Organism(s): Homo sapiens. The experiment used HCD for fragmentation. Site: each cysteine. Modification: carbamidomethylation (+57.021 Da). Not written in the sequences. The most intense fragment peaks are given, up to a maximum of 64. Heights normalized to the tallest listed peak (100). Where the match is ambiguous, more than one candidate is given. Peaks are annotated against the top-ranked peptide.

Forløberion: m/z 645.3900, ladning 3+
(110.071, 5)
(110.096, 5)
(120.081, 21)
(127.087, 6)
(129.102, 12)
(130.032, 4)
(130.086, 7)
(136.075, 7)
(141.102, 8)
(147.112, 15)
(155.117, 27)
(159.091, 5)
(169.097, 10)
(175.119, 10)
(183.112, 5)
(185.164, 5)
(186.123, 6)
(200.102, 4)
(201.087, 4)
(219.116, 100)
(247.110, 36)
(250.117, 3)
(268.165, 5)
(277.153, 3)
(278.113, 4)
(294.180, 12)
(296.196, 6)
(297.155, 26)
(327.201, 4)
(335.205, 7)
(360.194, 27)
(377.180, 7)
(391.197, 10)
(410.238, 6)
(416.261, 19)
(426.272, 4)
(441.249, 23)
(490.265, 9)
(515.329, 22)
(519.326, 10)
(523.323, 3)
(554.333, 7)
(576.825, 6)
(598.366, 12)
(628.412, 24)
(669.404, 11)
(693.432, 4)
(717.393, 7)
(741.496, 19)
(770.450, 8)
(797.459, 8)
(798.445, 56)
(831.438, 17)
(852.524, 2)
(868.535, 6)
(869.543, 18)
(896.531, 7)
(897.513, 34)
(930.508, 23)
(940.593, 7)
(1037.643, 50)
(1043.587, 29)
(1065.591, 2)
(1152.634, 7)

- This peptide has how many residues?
  The peptide is 19 residues long.

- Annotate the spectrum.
  y1 = 175.119, y4 = 416.261, y5 = 515.329, y6 = 628.412, y7 = 741.496, y9 = 940.593, y10 = 1037.643, y10(2+) = 519.326, b3(2+) = 186.123, b6 = 598.366, b7 = 669.404, b7(2+) = 335.205, b8 = 798.445, b9 = 897.513, y8-17 = 852.524, b2-17(2+) = 127.087, a8 = 770.450, internal GAA = 200.102, internal VPA = 268.165, internal PAQ = 297.155, internal PAQL = 410.238, internal AQLL = 426.272, internal PAQLL = 523.323

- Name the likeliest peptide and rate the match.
  RLTVGAAQ[Deamidated]VPAQLLVGALR
Conf.: 99%
Probably mixed in: M[Oxidation]VLVNYIFFK (2+), giving y1 = 147.112, b2 = 247.110, y2 = 294.180, b3 = 360.194, y3 = 441.249, y4 = 554.333, y5 = 717.393, y6 = 831.438, y7 = 930.508, y8 = 1043.587